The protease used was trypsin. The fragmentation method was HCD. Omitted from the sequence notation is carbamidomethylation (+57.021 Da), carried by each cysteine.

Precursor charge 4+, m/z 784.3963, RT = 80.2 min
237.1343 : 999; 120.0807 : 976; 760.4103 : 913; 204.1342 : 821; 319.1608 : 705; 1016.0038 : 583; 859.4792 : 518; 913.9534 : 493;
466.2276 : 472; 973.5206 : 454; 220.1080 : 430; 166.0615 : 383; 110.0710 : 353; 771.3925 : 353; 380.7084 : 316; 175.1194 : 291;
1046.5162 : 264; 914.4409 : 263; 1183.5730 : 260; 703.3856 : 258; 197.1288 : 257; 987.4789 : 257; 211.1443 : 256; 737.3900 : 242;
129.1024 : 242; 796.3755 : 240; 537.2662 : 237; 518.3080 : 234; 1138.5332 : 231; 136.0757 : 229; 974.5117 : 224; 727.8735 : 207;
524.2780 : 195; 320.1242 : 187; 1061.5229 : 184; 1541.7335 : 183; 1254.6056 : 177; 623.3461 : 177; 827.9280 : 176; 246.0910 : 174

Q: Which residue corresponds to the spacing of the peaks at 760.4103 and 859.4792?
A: A difference of 99.0689 is observed; it matches valine (V), residue mass 99.0684.

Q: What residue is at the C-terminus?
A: Lysine, i.e. K.

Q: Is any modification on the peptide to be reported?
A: Reportable modification: yes; deamidation on N29.

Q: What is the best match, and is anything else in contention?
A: VHPLAGQGVNMGFGDISSLAHHLSTAAFN[+0.9840]GK (prob. 0.99)

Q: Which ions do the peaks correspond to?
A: b2 at 237.1343 | immonium F at 120.0807 | b8 at 760.4103 | y2 at 204.1342 | y3 at 319.1608 | y20^2 at 1016.0038 | b9 at 859.4792 | y18^2 at 913.9534 | y4 at 466.2276 | b10 at 973.5206 | immonium H at 110.0710 | y15^2 at 771.3925 | b8^2 at 380.7084 | y10 at 1046.5162 | y11 at 1183.5730 | b7 at 703.3856 | y19^2 at 987.4789 | int(PL) at 211.1443 | y1-18 at 129.1024 | y8 at 796.3755 | y5 at 537.2662 | b5 at 518.3080 | y22^2 at 1138.5332 | y14^2 at 727.8735 | int(PLAGQG) at 524.2780 | int(FGD) at 320.1242 | y12 at 1254.6056 | y16^2 at 827.9280 | int(NM) at 246.0910

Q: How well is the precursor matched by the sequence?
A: Taking 784.3924 as the calculated m/z, the error equals +5.0 ppm.

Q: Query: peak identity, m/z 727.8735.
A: m/z 727.8735 represents y14^2, namely the last 14 residues (SLAHHLSTAAFNGK), charge 2+.